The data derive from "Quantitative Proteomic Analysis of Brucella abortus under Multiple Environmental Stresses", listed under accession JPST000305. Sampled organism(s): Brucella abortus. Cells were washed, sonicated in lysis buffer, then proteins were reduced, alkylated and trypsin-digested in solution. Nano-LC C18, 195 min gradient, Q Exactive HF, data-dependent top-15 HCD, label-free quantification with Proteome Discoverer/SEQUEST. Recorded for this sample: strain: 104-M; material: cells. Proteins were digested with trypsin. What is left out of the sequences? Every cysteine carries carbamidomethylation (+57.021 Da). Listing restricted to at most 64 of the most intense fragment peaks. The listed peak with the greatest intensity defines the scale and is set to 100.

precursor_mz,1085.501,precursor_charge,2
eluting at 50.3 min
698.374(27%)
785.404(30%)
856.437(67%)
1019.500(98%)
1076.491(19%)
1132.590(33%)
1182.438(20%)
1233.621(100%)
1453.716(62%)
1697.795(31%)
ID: GATNEDEGYTLYASHTVWR
ID confidence: very likely
Elemental formula: C95H136N26O33; Theoretical neutral mass: 2168.9763 Da; Matched intensity: 96%; Protein's organism: Brucella abortus; Measured neutral mass: 2168.987 Da
Fragment annotation:
698.374	y5
785.404	y6
856.437	y7
1019.500	y8
1076.491	precursor-H2O(2+)
1132.590	y9
1233.621	y10
1453.716	y12
1697.795	y14